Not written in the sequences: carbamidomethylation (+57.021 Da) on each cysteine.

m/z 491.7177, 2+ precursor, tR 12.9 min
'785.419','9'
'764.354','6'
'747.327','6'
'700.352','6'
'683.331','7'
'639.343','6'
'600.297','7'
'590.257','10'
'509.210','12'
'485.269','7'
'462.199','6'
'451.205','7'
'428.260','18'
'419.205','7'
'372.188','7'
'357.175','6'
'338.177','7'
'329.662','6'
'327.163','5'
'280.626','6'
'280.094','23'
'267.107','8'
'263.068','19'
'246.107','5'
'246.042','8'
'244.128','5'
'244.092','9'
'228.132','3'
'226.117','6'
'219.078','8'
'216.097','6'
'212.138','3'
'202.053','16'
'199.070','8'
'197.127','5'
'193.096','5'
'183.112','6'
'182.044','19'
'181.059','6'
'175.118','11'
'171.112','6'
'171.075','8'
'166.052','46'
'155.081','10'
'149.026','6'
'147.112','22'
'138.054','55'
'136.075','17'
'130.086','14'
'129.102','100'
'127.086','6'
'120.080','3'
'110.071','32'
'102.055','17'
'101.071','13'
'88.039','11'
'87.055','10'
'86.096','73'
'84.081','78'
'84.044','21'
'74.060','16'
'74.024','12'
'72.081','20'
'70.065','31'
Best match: AM[Oxidation]KDQLNM[Oxidation]
Confidence: near certain, 99%
Mods: oxidation on M2 and oxidation on M8
Calculated mass: 981.4260 Da
Backbone bonds with an ion: 5 of 7
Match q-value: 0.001
Species: Mytilus edulis
Order not shown by the fragments: A1-M2, K3-D4
Annotated peaks:
'785.419','9' (none)
'764.354','6' (y6)
'747.327','6' (y6-NH3)
'700.352','6' (none)
'683.331','7' (none)
'639.343','6' (b6-CH4SO)
'600.297','7' (none)
'590.257','10' (b5)
'509.210','12' (none)
'485.269','7' (KDQL internal)
'462.199','6' (b4)
'451.205','7' (none)
'428.260','18' (none)
'419.205','7' (none)
'372.188','7' (KDQ internal)
'357.175','6' (DQL internal)
'338.177','7' (none)
'329.662','6' (none)
'327.163','5' (none)
'280.626','6' (none)
'280.094','23' (y2)
'267.107','8' (none)
'263.068','19' (y2-NH3)
'246.107','5' (none)
'246.042','8' (none)
'244.128','5' (none)
'244.092','9' (none)
'228.132','3' (none)
'226.117','6' (none)
'219.078','8' (b2)
'216.097','6' (y2-CH4SO)
'212.138','3' (none)
'202.053','16' (none)
'199.070','8' (none)
'197.127','5' (none)
'193.096','5' (none)
'183.112','6' (none)
'182.044','19' (none)
'181.059','6' (none)
'175.118','11' (none)
'171.112','6' (none)
'171.075','8' (none)
'166.052','46' (y1)
'155.081','10' (b2-CH4SO)
'149.026','6' (none)
'147.112','22' (none)
'138.054','55' (none)
'136.075','17' (none)
'130.086','14' (none)
'129.102','100' (none)
'127.086','6' (none)
'120.080','3' (none)
'110.071','32' (none)
'102.055','17' (y1-CH4SO)
'101.071','13' (Imm-Q)
'88.039','11' (Imm-D)
'87.055','10' (Imm-N)
'86.096','73' (Imm-L/I)
'84.081','78' (Imm-K-NH3)
'84.044','21' (Imm-Q-NH3)
'74.060','16' (none)
'74.024','12' (none)
'72.081','20' (none)
'70.065','31' (none)

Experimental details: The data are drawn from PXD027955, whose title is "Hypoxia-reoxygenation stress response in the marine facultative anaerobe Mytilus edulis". Sample source (organism): Mytilus edulis. Recorded for this sample: material: digestive gland mitochondria; extract: phosphoprotein enrichment; treatment: normoxic control. Cleavage enzyme: trypsin. MS/MS acquired on Q Exactive.